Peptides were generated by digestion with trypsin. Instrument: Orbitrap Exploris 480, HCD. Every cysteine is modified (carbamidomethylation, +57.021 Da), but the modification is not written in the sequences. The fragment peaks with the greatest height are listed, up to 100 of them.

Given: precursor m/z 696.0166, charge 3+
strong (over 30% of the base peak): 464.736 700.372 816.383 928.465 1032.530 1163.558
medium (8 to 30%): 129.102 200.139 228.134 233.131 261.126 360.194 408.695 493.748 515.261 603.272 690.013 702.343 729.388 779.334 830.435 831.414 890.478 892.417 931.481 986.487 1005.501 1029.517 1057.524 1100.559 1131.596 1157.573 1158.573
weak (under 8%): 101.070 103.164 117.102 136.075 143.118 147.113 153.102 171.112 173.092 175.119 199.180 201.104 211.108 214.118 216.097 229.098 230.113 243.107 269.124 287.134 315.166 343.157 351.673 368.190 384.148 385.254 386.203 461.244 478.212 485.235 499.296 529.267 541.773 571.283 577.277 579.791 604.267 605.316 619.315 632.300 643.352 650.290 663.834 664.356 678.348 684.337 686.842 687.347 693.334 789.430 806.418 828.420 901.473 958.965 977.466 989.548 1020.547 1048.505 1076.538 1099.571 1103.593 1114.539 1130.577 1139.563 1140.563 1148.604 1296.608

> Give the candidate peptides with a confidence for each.
RETSEVNIGATPMGGSNPIR, almost certain

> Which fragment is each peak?
143.12 [internal IG-CO], 171.11 [internal IG], 173.09 [internal AT], 175.12 [y1], 201.10 [internal PM-CO], 214.12 [internal VN], 229.10 [internal PM], 230.11 [internal GAT], 269.12 [b2-NH3], 343.16 [b6-NH3(2+)], 351.67 [b6(2+)], 385.25 [y3], 408.70 [b7(2+)], 464.74 [y9(2+)], 485.24 [b9-NH3(2+)], 493.75 [b9(2+)], 499.30 [y4], 515.26 [y10(2+)], 529.27 [b10(2+)], 541.77 [y11-H2O(2+)], 579.79 [b11(2+)], 603.27 [b5], 619.32 [b12-H2O(2+)], 643.35 [y6], 684.34 [b6-H2O], 690.01 [prec-H2O(3+)], 700.37 [y7], 702.34 [b6], 816.38 [b7], 831.41 [y8], 928.47 [y9], 986.49 [b9], 1029.52 [y10], 1057.52 [b10], 1100.56 [y11], 1130.58 [a11], 1139.56 [y12-H2O], 1140.56 [b11-H2O], 1157.57 [y12], 1158.57 [b11]
Further peaks fit a co-eluting peptide: VQSALLEAM(ox)QER, charge 2, m/z 695.85; its peaks: 228.13 [b2], 315.17 [b3], 386.20 [b4], 650.29 [y5], 779.33 [y6], 892.42 [y7], 1005.50 [y8], 1076.54 [y9]